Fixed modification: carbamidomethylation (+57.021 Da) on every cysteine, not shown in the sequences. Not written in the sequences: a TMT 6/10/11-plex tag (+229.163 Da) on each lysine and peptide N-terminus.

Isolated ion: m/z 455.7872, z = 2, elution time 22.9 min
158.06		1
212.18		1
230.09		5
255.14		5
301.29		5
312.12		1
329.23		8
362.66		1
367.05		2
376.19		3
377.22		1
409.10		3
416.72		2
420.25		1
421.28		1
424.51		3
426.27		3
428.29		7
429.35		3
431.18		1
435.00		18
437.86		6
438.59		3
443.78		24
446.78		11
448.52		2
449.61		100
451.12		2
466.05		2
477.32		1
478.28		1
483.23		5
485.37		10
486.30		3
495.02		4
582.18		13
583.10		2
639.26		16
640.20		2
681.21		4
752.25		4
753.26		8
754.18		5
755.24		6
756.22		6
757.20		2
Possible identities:
1. VVGPGPR | 0.99
Modified residues: only the fixed ones
Monoisotopic mass: 909.5599 Da
Backbone bonds with an ion: 4 of 6
From protein: PH and SEC7 domain-containing protein 1 (Psd, Q5DTT2)
Measured neutral mass: 909.560 Da
Annotated peaks:
255.14	y2-NH3+
301.29	a1+
329.23	y3+ or b1+
426.27	y4+
428.29	b2+
446.78	prec-H2O++
483.23	y5+
485.37	b3+
486.30	b3+ 13C
582.18	y6+
583.10	y6+ 13C
639.26	b5+
640.20	b5+ 13C

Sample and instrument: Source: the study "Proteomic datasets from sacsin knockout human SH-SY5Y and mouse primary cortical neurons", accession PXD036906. The biological source of the sample is Mus musculus. Digestion enzyme: trypsin. Peptide fragmentation: CID. Low-resolution MS/MS; allow 0.5 m/z on fragment masses.